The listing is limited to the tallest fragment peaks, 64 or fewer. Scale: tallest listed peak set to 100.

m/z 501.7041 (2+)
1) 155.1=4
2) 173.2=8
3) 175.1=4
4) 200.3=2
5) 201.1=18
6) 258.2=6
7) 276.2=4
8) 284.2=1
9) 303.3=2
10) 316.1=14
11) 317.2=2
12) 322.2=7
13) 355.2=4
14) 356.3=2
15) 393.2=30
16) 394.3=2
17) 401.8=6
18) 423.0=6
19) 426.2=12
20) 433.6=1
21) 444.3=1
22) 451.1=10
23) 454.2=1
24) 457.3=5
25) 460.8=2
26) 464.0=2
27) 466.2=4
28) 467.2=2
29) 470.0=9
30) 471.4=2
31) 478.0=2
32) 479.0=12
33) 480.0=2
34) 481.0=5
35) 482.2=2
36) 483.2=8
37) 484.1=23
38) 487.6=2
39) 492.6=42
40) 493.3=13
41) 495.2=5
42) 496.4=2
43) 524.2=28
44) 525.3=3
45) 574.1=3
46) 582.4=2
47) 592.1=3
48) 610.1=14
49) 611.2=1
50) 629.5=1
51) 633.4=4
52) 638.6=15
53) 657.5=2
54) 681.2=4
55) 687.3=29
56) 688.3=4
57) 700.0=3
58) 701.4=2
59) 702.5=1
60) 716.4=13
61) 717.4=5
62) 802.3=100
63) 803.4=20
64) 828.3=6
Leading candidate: AEDYMAM[Oxidation]R - 0.99
Explained intensity: 67% | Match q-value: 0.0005 | Taxon: Butyrivibrio fibrisolvens
Explained peaks: [(173.2, "a2"), (175.1, "y1"), (201.1, "b2"), (316.1, "b3"), (322.2, "y2"), (393.2, "y3"), (394.3, "y3 isotope"), (401.8, "y6++"), (451.1, "a4"), (466.2, "y7++"), (479.0, "b4"), (480.0, "b4 isotope"), (492.6, "precursor-H2O++"), (524.2, "y4"), (525.3, "y4 isotope"), (610.1, "b5"), (611.2, "b5 isotope"), (681.2, "b6"), (687.3, "y5"), (688.3, "y5 isotope"), (802.3, "y6"), (803.4, "y6 isotope"), (828.3, "b7")]

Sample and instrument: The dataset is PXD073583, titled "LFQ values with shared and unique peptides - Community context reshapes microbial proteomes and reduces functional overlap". Recorded for this sample: medium: YCFA medium. Proteolysis: trypsin. The spectra were recorded with CID fragmentation. Fragment masses are of low resolution, good to about 0.5 m/z.